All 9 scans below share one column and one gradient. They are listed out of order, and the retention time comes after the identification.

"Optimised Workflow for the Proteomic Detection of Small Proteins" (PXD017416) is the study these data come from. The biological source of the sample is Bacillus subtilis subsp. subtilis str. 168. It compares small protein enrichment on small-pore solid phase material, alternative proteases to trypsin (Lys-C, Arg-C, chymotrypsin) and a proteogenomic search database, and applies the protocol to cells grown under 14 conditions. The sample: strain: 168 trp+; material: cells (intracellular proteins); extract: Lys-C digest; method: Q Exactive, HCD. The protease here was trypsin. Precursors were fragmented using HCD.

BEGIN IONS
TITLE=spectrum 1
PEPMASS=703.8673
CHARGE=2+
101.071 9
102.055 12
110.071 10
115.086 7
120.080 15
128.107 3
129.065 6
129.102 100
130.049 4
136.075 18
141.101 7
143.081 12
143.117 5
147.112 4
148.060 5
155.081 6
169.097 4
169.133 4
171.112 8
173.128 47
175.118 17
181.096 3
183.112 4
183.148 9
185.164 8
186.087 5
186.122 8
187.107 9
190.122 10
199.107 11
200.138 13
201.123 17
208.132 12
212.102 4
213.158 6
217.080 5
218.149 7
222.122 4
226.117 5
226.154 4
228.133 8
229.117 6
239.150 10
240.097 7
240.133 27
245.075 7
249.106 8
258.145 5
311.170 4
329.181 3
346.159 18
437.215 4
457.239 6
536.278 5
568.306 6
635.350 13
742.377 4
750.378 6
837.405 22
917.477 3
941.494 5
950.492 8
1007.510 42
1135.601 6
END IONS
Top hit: AAEKGISDVVFDR (0.99)
Fragment annotation: 175.12 is y1 | 437.22 is y3 | 536.28 is y4 | 635.35 is y5 | 750.38 is y6 | 837.41 is y7 | 950.49 is y8 | 1007.51 is y9 | 1135.60 is y10 | 568.31 is y10++ | 143.08 is b2 | 457.24 is b5 | 329.18 is b7++ | 115.09 is a2 | 240.13 is int(GIS-H2O) | 258.15 is int(GIS) | 102.06 is imm(E) | 120.08 is imm(F)
RT (min): 74.9

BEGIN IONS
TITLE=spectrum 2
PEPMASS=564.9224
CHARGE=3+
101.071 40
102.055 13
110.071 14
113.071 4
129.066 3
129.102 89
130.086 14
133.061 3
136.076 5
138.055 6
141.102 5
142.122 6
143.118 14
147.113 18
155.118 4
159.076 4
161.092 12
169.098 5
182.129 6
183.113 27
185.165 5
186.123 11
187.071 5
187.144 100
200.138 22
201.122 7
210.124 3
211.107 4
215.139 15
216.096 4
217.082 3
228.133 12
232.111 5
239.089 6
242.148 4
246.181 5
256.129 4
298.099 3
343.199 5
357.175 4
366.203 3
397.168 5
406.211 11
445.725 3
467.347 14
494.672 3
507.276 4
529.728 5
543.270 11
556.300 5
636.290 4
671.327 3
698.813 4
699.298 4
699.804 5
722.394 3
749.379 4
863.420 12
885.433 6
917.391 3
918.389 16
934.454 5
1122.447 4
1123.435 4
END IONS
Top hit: TLQVEGM[+15.9949]SC[+57.0215]QHC[+57.0215]VK (0.99)
Fragment annotation: 147.11 is y1 | 246.18 is y2 | 406.21 is y3 | 543.27 is y4 | 671.33 is y5 | 918.39 is y7 | 1122.45 is y9 | 215.14 is b2 | 343.20 is b3 | 129.10 is y1-H2O | 130.09 is y1-NH3 | 187.14 is a2 | 357.18 is int(QVE) | 101.07 is imm(Q) | 102.06 is imm(E) | 110.07 is imm(H)
RT (min): 29.2

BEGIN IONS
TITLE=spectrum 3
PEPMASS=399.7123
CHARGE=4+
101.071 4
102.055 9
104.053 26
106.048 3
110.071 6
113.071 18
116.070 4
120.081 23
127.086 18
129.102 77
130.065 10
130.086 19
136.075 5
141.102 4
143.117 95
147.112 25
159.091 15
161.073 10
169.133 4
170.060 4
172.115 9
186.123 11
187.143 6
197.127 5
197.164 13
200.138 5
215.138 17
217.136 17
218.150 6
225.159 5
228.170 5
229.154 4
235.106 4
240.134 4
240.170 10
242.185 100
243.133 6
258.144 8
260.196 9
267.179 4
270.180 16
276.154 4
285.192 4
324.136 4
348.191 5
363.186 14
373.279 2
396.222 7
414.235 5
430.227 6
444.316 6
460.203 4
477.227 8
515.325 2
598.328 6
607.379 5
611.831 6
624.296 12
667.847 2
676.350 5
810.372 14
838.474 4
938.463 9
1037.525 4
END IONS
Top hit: MLEGKVKWFNSEK (0.99)
Fragment annotation: 147.11 is y1 | 276.15 is y2 | 363.19 is y3 | 477.23 is y4 | 624.30 is y5 | 810.37 is y6 | 938.46 is y7 | 1037.53 is y8 | 611.83 is y10++ | 676.35 is y11++ | 129.10 is y1-H2O | 130.09 is y1-NH3 | 258.14 is y2-H2O | 460.20 is y4-NH3 | 217.14 is a2 | 285.19 is int(GKV) | 414.24 is int(EGKV) | 102.06 is imm(E) | 104.05 is imm(M) | 120.08 is imm(F) | 159.09 is imm(W)
RT (min): 68.2

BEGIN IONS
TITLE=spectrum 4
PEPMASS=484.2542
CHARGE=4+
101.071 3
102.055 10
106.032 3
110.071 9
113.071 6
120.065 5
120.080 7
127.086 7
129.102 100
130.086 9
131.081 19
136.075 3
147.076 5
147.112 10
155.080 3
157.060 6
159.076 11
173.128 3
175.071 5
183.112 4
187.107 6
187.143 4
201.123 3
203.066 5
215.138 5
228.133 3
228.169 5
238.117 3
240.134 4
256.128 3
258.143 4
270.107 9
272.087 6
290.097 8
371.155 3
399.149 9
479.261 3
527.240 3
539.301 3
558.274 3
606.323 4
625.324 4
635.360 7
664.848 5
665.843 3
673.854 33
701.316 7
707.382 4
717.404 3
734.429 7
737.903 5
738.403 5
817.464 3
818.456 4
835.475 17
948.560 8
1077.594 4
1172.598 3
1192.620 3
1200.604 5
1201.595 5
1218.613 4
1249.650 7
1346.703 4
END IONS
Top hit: ASSDVKPGDELTVRFGQK (0.99)
Fragment annotation: 147.11 is y1 | 479.26 is y4 | 240.13 is y4++ | 635.36 is y5 | 734.43 is y6 | 835.48 is y7 | 948.56 is y8 | 1077.59 is y9 | 539.30 is y9++ | 1192.62 is y10 | 1249.65 is y11 | 625.32 is y11++ | 1346.70 is y12 | 673.85 is y12++ | 737.90 is y13++ | 159.08 is b2 | 129.10 is y1-H2O | 130.09 is y1-NH3 | 258.14 is y2-NH3 | 717.40 is y6-NH3 | 817.46 is y7-H2O | 818.46 is y7-NH3 | 664.85 is y12-H2O++ | 131.08 is a2 | 270.11 is int(PGD) | 272.09 is int(SSD-H2O) | 290.10 is int(SSD) | 399.15 is int(PGDE) | 101.07 is imm(Q) | 102.06 is imm(E) | 120.08 is imm(F) | 738.40 is y13++ M+1
RT (min): 66.4

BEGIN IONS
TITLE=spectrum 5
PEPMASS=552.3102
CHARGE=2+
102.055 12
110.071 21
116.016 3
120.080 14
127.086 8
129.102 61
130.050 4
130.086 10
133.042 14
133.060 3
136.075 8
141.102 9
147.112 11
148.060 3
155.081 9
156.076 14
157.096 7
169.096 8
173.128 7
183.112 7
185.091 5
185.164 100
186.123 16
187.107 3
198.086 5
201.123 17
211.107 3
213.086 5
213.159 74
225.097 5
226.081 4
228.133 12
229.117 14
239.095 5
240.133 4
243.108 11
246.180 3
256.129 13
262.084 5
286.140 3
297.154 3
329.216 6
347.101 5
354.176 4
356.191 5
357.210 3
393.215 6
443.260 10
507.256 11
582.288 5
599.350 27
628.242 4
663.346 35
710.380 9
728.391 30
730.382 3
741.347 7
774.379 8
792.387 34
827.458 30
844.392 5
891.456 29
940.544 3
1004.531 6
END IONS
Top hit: VLVEGVNM[+15.9949]VK (0.99)
Fragment annotation: 147.11 is y1 | 246.18 is y2 | 393.22 is y3 | 507.26 is y4 | 663.35 is y6 | 792.39 is y7 | 891.46 is y8 | 1004.53 is y9 | 213.16 is b2 | 129.10 is y1-H2O | 130.09 is y1-NH3 | 329.22 is y3-CH4SO | 443.26 is y4-CH4SO | 599.35 is y6-CH4SO | 728.39 is y7-CH4SO | 774.38 is y7-H2O | 827.46 is y8-CH4SO | 940.54 is y9-CH4SO | 185.16 is a2 | 286.14 is int(VEG) | 102.06 is imm(E)
RT (min): 54.1

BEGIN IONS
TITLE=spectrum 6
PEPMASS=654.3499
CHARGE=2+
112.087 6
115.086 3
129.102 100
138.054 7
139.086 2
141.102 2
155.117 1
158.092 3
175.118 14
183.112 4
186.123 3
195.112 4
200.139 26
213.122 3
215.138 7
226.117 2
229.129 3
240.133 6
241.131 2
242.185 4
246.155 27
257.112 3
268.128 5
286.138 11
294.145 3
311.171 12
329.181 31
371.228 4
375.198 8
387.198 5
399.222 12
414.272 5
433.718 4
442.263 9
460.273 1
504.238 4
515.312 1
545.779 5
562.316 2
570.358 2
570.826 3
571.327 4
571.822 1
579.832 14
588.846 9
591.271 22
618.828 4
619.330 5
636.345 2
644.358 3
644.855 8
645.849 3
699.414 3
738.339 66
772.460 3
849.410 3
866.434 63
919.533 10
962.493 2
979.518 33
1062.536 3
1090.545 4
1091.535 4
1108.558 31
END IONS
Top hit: AKEIKFSEEAR (0.99)
Fragment annotation: 175.12 is y1 | 246.16 is y2 | 375.20 is y3 | 504.24 is y4 | 591.27 is y5 | 738.34 is y6 | 866.43 is y7 | 433.72 is y7++ | 979.52 is y8 | 1108.56 is y9 | 618.83 is y10++ | 200.14 is b2 | 329.18 is b3 | 442.26 is b4 | 570.36 is b5 | 1062.54 is b9 | 158.09 is y1-NH3 | 229.13 is y2-NH3 | 849.41 is y7-NH3 | 962.49 is y8-NH3 | 1090.55 is y9-H2O | 1091.54 is y9-NH3 | 545.78 is y9-H2O++ | 183.11 is b2-NH3 | 311.17 is b3-H2O | 699.41 is b6-H2O | 414.27 is a4 | 242.19 is int(IK) | 371.23 is int(KEI) | 112.09 is imm(R-NH3) | 619.33 is y10++ M+1
RT (min): 26.1

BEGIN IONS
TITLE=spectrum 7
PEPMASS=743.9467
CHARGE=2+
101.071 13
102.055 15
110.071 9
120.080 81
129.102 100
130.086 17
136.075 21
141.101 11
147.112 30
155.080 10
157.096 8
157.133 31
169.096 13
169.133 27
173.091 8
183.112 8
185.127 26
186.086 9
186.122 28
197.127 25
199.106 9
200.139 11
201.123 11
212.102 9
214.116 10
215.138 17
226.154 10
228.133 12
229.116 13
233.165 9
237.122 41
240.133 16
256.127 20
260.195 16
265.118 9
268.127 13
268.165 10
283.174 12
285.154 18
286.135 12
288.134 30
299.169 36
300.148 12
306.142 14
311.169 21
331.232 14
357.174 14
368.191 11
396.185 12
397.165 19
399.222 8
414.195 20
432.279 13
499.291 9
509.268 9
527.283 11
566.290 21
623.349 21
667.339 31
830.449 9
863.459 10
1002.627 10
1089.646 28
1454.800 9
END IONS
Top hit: ALNVSSKEILTALK (0.99)
Fragment annotation: 147.11 is y1 | 260.20 is y2 | 331.23 is y3 | 432.28 is y4 | 1089.65 is y10 | 185.13 is b2 | 299.17 is b3 | 129.10 is y1-H2O | 130.09 is y1-NH3 | 157.13 is a2 | 102.06 is imm(E)
RT (min): 83.5

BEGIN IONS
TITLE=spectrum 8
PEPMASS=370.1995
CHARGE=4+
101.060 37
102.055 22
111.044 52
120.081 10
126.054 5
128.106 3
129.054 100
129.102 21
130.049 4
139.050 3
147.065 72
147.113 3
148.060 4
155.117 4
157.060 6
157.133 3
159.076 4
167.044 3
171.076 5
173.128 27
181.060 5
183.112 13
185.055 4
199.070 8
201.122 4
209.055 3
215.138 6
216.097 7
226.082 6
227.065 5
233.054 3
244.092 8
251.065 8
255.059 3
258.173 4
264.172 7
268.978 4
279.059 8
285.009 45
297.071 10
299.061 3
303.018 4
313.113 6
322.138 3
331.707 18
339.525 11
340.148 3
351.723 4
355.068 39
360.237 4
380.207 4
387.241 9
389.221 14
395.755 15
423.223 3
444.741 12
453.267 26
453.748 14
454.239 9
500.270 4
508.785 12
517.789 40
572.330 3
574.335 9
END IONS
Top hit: NESLEDALRRFK (0.99)
Fragment annotation: 147.11 is y1 | 360.24 is y5++ | 395.76 is y6++ | 264.17 is y6+++ | 453.27 is y7++ | 517.79 is y8++ | 574.34 is y9++ | 244.09 is b2 | 129.10 is y1-H2O | 351.72 is y5-NH3++ | 387.24 is y6-NH3++ | 508.79 is y8-H2O++ | 226.08 is b2-H2O | 227.07 is b2-NH3 | 313.11 is b3-H2O | 216.10 is a2 | 102.06 is imm(E) | 120.08 is imm(F)
RT (min): 85.3

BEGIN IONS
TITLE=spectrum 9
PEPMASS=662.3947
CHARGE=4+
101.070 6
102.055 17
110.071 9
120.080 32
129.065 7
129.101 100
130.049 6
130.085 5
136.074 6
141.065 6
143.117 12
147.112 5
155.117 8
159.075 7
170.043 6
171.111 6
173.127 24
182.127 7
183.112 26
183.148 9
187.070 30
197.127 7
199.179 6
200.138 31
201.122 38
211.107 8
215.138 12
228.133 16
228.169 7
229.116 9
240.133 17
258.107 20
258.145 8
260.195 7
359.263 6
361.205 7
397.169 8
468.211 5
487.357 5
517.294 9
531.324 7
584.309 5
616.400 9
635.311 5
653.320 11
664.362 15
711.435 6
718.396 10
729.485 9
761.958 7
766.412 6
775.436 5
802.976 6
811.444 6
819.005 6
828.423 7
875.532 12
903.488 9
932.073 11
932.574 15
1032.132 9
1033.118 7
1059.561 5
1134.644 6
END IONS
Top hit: QVGEAVSILNLTPRAASPIIEKVLK (0.99)
Fragment annotation: 147.11 is y1 | 260.20 is y2 | 359.26 is y3 | 487.36 is y4 | 616.40 is y5 | 729.49 is y6 | 711.44 is y13++ | 761.96 is y14++ | 875.53 is y16++ | 932.07 is y17++ | 1032.13 is y19++ | 228.13 is b2 | 584.31 is b6 | 775.44 is b15++ | 129.10 is y1-H2O | 130.09 is y1-NH3 | 211.11 is b2-NH3 | 397.17 is b4-NH3 | 468.21 is b5-NH3 | 653.32 is b7-H2O | 766.41 is b8-H2O | 101.07 is a1 | 200.14 is a2 | 240.13 is int(AVS-H2O) | 258.11 is int(GEA) | 258.15 is int(AVS) | 102.06 is imm(E) | 932.57 is y17++ M+1
RT (min): 122.4